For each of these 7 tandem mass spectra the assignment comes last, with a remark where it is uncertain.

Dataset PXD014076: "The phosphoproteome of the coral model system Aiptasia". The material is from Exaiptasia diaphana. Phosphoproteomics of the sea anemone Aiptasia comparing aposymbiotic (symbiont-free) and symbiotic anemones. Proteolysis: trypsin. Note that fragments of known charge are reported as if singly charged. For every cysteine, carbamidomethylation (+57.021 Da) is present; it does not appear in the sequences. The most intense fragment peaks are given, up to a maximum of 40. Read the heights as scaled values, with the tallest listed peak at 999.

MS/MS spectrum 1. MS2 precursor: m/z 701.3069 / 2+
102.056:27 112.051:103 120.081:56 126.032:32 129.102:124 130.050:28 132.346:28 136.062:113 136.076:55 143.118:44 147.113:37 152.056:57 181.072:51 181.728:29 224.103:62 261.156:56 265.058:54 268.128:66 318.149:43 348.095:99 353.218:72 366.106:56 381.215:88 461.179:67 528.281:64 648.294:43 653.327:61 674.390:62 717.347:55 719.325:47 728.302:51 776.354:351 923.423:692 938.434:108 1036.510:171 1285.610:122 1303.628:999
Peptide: S[+79.9663]PTLFGANGTDNK, secure
Annotation: y1 147.113 | y2 261.156 | y6 648.294 | y7 719.325 | y8 776.354 | y9 923.423 | y10 1036.510 | b2 265.058 | b3 366.106 | y1-18 129.102 | b3-98 268.128 | b3-18 348.095 | b4-98 381.215 | b4-18 461.179 | b5-98 528.281 | imm F 120.081

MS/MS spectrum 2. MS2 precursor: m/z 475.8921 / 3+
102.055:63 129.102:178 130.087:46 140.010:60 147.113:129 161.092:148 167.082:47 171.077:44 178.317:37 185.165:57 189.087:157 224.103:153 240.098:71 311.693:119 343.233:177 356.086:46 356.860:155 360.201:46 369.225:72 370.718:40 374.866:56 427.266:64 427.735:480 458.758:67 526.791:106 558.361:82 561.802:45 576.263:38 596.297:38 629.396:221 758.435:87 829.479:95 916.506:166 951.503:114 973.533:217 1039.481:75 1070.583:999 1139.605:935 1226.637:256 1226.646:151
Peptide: TSS[+79.9663]PGSAEASKPVK, probable; or TS[+79.9663]SPGSAEASKPVK, outside chance
The doubt is over which residue is modified.
Annotation, taking the likeliest candidate: y1 147.113 | y3 343.233 | y5 558.361 | y6 629.396 | y7 758.435 | y8 829.479 | y9 916.506 | y9^2+ 458.758 | y10 973.533 | y11 1070.583 | b2 189.087 | b3 356.086 | y1-18 129.102 | y1-17 130.087 | y7-18^2+ 370.718 | y11-18^2+ 526.791 | y12-98 1139.605 | y13-98 1226.637 | b2-18 171.077 | a2 161.092 | imm E 102.055

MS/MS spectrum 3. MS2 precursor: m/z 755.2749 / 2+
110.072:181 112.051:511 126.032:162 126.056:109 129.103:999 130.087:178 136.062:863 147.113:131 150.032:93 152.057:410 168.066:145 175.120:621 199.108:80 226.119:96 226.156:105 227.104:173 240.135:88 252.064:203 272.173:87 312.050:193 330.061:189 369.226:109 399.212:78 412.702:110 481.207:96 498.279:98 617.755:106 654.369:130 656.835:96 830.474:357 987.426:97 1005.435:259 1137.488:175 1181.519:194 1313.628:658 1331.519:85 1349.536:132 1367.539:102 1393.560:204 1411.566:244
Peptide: T[+79.9663]SSM[+15.9949]AS[+79.9663]DGVVSHR, outside chance; or TSS[+79.9663]M[+15.9949]AS[+79.9663]DGVVSHR, outside chance; or TS[+79.9663]SM[+15.9949]AS[+79.9663]DGVVSHR, outside chance; or T[+79.9663]SS[+79.9663]M[+15.9949]ASDGVVSHR, outside chance
The doubt is over which residue is modified.
Annotation, taking the likeliest candidate: y1 175.120 | y3 399.212 | y4 498.279 | y6 654.369 | imm H 110.072

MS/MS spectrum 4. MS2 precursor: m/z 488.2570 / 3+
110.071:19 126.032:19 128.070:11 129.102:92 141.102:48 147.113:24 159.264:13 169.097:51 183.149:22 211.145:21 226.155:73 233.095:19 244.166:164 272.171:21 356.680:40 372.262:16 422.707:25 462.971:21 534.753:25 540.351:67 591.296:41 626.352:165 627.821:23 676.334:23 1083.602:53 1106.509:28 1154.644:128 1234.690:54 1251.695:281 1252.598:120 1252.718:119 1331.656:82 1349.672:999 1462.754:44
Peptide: IPAISHHS[+79.9663]PAKPK, probable
Annotation: y1 147.113 | y2 244.166 | y3 372.262 | y5 540.351 | y7^2+ 422.707 | y9^2+ 534.753 | y10^2+ 591.296 | y12 1349.672 | b2 211.145 | y1-18 129.102 | y2-18 226.155 | y10-98 1083.602 | y11-98 1154.644 | y12-98 1251.695 | y12-18 1331.656 | y12-98^2+ 626.352 | a2 183.149 | parent 1462.754 | int PA-28 141.102 | int PA 169.097 | imm H 110.071

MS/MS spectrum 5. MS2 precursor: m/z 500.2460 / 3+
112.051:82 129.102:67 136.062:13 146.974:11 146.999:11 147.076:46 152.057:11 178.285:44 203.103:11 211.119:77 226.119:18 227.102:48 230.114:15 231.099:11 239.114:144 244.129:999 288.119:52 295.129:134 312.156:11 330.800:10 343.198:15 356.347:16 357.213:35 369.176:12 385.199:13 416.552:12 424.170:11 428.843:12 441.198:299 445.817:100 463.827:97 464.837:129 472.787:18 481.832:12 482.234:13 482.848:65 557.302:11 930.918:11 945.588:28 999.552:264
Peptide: KDVKM[+15.9949]S[+79.9663]LELPDK, probable
Annotation: y7^2+ 441.198 | b2 244.129 | b3 343.198 | y1-18 129.102 | b2-18 226.119 | b2-17 227.102

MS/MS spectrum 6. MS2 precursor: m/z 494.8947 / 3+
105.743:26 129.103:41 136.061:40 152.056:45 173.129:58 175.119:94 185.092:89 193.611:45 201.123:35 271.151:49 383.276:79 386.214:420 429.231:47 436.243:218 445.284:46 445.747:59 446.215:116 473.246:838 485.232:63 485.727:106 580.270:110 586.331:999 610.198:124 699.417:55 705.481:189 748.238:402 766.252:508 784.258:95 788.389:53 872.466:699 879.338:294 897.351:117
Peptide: RNS[+79.9663]GDSSILSPNR, secure
Annotation: y1 175.119 | y3 386.214 | y3^2+ 193.611 | y4 473.246 | y5 586.331 | y6 699.417 | b2 271.151 | b5 610.198 | b7 784.258 | b8 897.351 | b7-18 766.252 | b8-18 879.338 | int SI-28 173.129 | int SP 185.092 | int SI 201.123

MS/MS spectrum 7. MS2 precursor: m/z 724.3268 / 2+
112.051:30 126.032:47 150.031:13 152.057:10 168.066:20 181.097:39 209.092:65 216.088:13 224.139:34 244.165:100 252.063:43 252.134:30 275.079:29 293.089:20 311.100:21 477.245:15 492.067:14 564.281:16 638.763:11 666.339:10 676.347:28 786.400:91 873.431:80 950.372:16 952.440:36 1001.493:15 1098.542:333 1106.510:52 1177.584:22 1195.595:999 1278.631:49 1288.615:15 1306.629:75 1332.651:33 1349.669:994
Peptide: AT[+79.9663]PPQSPTSQEPK, secure
Annotation: y2 244.165 | y7 786.400 | y8 873.431 | y9 1001.493 | y10 1098.542 | y11 1195.595 | y11-18 1177.584 | y12-98 1278.631 | b3-98 252.134 | b5-98 477.245 | b6-98 564.281 | b11-98 1106.510